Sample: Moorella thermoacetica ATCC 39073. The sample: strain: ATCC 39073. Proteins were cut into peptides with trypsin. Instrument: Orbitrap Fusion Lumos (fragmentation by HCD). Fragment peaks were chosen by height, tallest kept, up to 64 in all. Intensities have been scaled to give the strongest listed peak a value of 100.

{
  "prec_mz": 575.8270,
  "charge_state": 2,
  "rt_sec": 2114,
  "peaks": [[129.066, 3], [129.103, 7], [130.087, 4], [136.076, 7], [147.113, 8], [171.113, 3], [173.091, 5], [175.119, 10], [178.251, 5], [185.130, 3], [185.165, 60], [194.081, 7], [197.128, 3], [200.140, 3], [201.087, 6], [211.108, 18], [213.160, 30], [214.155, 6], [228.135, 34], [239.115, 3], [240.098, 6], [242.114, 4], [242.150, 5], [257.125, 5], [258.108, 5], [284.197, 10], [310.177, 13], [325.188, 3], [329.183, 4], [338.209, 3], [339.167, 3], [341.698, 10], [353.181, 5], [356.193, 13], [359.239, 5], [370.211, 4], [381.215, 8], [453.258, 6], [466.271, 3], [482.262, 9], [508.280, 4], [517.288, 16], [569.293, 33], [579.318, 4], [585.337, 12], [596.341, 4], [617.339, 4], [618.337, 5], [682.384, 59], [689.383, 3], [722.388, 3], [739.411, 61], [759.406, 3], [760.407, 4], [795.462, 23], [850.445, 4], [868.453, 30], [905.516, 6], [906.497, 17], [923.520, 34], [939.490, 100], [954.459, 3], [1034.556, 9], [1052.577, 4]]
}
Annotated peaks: 147.113 y1, 310.177 y2, 381.215 y3, 482.262 y4, 569.293 y5, 682.384 y6, 795.462 y7, 923.520 y8, 228.135 b2, 356.193 b3, 129.103 y1-H2O, 130.087 y1-NH3, 905.516 y8-H2O, 906.497 y8-NH3, 453.258 y8-H2O(2+), 1034.556 y9-NH3, 517.288 y9-H2O(2+), 211.108 b2-NH3, 339.167 b3-NH3, 200.140 a2, 173.091 int TA, 214.155 int QI-CO, 242.150 int QI, 257.125 int QQ, 370.211 int QQI, 136.076 imm Y
Assignment: VQQIISTAYK
Posterior probability: 0.99
PTMs: none; Precursor mass error: +0.1 ppm; Share of listed intensity explained: 45%; Backbone bonds with an ion: 8 of 9; Observed mass: 1149.639 Da
Likely interfering peptide: VIAEGPPEAIR (2+, m/z 576.32): 175.119 y1, 213.160 b2, 284.197 b3, 359.239 y3, 585.337 y5, 739.411 y7, 868.453 y8, 939.490 y9, 1052.577 y10